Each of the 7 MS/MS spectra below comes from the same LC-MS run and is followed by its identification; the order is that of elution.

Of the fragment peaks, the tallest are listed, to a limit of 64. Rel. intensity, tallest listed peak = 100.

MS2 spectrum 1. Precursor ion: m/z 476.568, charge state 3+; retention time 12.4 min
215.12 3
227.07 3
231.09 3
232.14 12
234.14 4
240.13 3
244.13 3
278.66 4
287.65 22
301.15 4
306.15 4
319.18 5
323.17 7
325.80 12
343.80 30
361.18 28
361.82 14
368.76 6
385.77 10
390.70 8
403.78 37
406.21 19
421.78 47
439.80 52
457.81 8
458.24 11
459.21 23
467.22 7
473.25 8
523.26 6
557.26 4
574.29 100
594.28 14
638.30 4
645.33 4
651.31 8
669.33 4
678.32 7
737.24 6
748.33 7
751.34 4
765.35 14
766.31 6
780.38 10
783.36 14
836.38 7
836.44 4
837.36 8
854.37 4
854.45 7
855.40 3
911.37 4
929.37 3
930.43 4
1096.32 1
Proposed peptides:
#1 EDKAPAGNAPASSGR, probability 90%
Modifications: none
Backbone bonds with an ion: 6 of 14
Measured neutral mass: 1426.682 Da
Residues the ladder does not order: E1-G7, P10-A11, G14-R15
Annotated peaks:
y2-NH3+	215.12
b2-H2O+	227.07
y2+	232.14
int. APA	240.13
y6++	287.65
y3+	319.18
y7++	323.17
y4+	406.21
b10-H2O++	467.22
b5-H2O+	523.26
y6-NH3+	557.26
y6+	574.29
b6-H2O+	594.28
y7+	645.33
b7-H2O+	651.31
b7+	669.33
b8-H2O+	765.35
b8+	783.36
b9-H2O+	836.38
b9-NH3+	837.36

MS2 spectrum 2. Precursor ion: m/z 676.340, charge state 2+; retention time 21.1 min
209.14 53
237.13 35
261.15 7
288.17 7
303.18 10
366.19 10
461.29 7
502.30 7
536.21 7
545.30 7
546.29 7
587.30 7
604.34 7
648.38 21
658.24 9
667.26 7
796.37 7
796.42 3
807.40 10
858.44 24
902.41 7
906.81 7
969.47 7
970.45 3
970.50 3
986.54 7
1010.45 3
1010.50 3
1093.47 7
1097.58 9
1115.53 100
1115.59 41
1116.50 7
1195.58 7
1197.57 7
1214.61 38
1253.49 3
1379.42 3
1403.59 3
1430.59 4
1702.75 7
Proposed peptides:
#1 HVEQAQNELAGR, probability 90%
Modifications: none
Backbone bonds with an ion: 5 of 11
Measured neutral mass: 1350.665 Da
Residues the ladder does not order: E3-Q4, A5-N7, E8-L9, A10-R12
Annotated peaks:
a2+	209.14
b2+	237.13
y3+	303.18
y5+	545.30
y8+	858.44
y9-NH3+	969.47
y10+	1115.53
y11-NH3+	1197.57
y11+	1214.61

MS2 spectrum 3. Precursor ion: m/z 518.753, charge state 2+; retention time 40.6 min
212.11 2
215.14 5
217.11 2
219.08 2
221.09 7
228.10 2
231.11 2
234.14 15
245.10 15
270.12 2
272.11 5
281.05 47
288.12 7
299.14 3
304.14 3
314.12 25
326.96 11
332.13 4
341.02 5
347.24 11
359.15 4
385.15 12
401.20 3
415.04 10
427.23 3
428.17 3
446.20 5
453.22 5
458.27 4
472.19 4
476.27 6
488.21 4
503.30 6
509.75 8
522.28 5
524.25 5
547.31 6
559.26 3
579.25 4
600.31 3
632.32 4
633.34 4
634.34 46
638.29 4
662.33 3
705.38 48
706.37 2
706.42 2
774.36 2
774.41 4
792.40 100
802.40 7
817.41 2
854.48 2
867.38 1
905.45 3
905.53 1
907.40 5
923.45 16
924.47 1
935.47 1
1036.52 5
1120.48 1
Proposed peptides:
#1 (ac)-AMSASAELSK, probability 99%
Modifications: acetylation on the N-terminus
Backbone bonds with an ion: 8 of 9
Protein match: Glutamine synthetase (GS02, Q8JI33)
Residues: 2-11
Measured neutral mass: 1035.491 Da
Residues the ladder does not order: S9-K10
Annotated peaks:
y2+	234.14
b2+	245.10
int. SAE	288.12
b3-H2O+	314.12
b3+	332.13
y3+	347.24
int. ASAE	359.15
b4-H2O+	385.15
int. SAEL	401.20
y9-H2O++	453.22
b5-H2O+	472.19
y4+	476.27
p-H2O++	509.75
y5+	547.31
y6+	634.34
y7+	705.38
y8-H2O+	774.41
y8+	792.40
y9-H2O+	905.45
y9+	923.45

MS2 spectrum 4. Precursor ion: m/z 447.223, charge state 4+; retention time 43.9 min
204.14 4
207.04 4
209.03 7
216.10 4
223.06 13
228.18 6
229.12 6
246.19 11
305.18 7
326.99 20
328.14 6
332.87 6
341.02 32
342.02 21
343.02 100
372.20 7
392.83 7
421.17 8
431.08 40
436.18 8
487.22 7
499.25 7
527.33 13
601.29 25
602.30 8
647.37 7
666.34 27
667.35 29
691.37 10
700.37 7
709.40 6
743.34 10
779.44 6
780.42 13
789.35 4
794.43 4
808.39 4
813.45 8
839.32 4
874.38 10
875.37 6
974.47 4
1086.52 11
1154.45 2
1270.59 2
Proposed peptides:
#1 KLEDDVLVMEDHNTK, probability 90%
Modifications: none
Backbone bonds with an ion: 6 of 14
Measured neutral mass: 1784.863 Da
Residues the ladder does not order: K1-D5, E10-D11, H12-K15
Annotated peaks:
y8++	487.22
y4+	499.25
b5+	601.29
b6+	700.37
y6+	743.34
b7+	813.45
y7+	874.38
y9+	1086.52
b11-NH3+	1270.59

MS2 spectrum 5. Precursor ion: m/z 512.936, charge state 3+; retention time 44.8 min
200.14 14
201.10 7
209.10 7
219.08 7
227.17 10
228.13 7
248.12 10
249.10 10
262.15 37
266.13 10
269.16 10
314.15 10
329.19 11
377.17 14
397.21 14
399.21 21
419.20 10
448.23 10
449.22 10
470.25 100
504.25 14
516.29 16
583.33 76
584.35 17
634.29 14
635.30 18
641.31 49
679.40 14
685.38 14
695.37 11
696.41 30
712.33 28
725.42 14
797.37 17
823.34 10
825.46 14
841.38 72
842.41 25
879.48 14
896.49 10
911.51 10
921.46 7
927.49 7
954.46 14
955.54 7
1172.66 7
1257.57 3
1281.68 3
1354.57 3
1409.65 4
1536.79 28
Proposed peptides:
#1 HQVFEAEILAHSR, probability 99%
Modifications: none
Backbone bonds with an ion: 8 of 12
Measured neutral mass: 1535.786 Da
Residues the ladder does not order: H1-Q2, V3-E5, S12-R13
Annotated peaks:
int. QV	228.13
b2-H2O+	248.12
b2-NH3+	249.10
y2+	262.15
b2+	266.13
y3+	399.21
y4+	470.25
y5+	583.33
b5+	641.31
y6-NH3+	679.40
y6+	696.41
b6+	712.33
y7+	825.46
b7+	841.38
y8-NH3+	879.48
y8+	896.49
b8+	954.46
p+	1536.79

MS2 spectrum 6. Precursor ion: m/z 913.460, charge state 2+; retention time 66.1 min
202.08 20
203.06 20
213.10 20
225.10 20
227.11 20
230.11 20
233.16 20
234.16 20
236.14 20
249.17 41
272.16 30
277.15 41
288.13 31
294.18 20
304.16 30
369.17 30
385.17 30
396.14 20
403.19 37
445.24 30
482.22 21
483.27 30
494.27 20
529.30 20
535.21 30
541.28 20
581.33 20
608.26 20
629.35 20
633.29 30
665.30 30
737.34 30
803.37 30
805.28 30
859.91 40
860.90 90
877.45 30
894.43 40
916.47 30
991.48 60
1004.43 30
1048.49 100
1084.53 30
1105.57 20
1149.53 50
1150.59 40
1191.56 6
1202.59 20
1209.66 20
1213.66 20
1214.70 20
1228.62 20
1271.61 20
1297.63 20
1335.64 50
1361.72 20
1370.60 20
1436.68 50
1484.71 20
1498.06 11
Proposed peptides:
#1 IYITWTGPPSEVSGYR, probability 90%
Modifications: none
Backbone bonds with an ion: 7 of 15
Measured neutral mass: 1824.905 Da
Residues the ladder does not order: I1-Y2, P9-R16
Annotated peaks:
b2+	277.15
y8+	894.43
y9+	991.48
y10+	1048.49
y11+	1149.53
y12+	1335.64
y13+	1436.68

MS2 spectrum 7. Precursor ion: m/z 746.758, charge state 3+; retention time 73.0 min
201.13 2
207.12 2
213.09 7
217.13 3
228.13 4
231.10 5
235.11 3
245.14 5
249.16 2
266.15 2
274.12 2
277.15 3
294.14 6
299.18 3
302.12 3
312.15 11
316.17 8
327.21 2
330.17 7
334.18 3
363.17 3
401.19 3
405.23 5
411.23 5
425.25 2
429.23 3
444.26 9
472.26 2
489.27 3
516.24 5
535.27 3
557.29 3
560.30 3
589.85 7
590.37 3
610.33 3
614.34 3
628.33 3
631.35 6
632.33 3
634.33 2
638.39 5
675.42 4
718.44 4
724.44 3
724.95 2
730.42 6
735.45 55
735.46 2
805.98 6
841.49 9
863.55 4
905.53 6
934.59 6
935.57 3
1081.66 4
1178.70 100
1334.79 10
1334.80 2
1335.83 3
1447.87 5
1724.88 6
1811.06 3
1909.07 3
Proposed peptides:
#1 ETVVQAYLGVPFAKPPVGPLR, probability 99%
Modifications: none
Backbone bonds with an ion: 13 of 20
Measured neutral mass: 2237.252 Da
Residues the ladder does not order: E1-T2, G9-V10, P16-R21
Annotated peaks:
b2-H2O+	213.09
int. VQ	228.13
b2+	231.10
int. AY	235.11
int. YL	277.15
b3-H2O+	312.15
int. PFA	316.17
b3+	330.17
int. YLG	334.18
int. QAY	363.17
b4-H2O+	411.23
y4-NH3+	425.25
b4+	429.23
int. PFAK	444.26
b5+	557.29
y11++	589.85
b6-H2O+	610.33
b6+	628.33
y6+	638.39
y14++	724.44
y7+	735.45
y15++	805.98
y16++	841.49
y8+	863.55
y17++	905.53
y9+	934.59
y10+	1081.66
y11+	1178.70
y13+	1334.80
y14+	1447.87
y18+	1909.07

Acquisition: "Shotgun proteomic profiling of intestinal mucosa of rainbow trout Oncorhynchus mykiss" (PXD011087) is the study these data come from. Sample species: Oncorhynchus mykiss. Posterior intestinal mucosa scraped, pooled from 3 fish, lysed in urea/thiourea/CHAPS buffer, FASP digestion with trypsin/Lys-C, iRT peptides spiked; microflow C18 LC on TripleTOF 5600+, information-dependent acquisition (Top-40) for library, SWATH for quantification. Sample conditions: material: posterior intestinal mucosa; treatment: Yersinia ruckeri biotype 1 (CSF007-82) bath exposure; time: 3 days post exposure; extract: FASP tryptic digest. Cleaved with trypsin. The mass spectrometer was TripleTOF 5600.